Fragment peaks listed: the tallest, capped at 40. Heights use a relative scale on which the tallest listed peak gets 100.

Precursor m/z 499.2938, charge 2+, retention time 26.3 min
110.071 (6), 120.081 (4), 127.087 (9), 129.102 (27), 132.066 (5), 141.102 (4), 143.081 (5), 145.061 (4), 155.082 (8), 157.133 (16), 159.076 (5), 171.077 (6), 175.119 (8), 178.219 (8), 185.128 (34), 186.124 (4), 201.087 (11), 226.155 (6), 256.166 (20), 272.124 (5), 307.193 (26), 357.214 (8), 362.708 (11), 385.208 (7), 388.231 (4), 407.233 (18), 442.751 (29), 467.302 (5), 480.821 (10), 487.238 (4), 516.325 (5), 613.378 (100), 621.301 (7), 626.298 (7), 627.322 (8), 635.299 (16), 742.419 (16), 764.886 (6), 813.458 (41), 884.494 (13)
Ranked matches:
  LAAEPKVNR (prob. 0.99)
Share of listed intensity explained: 71%; Observed mass: 996.573 Da; Stretches of unproven order: V7-N8
Fragment annotation:
175.119 y1
388.231 y3
516.325 y4
613.378 y5
307.193 y5++
742.419 y6
813.458 y7
407.233 y7++
884.494 y8
442.751 y8++
185.128 b2
256.166 b3
385.208 b4
362.708 y6-H2O++
157.133 a2
357.214 a4
143.081 int(AA)
201.087 int(AE)
226.155 int(PK)
272.124 int(AAE)

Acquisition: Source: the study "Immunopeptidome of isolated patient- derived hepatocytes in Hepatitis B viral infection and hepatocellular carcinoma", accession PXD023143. The sample material stems from Homo sapiens. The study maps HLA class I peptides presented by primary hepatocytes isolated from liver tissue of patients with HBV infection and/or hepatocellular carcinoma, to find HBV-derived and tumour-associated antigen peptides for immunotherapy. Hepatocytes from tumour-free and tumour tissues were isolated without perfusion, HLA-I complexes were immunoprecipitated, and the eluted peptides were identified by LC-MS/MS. Sample details: extract: HLA-I bound peptides (immunoprecipitation). The analysis was done without digesting the sample with a protease. Mass spectrometer: Orbitrap Fusion Lumos. Fragmentation method: HCD.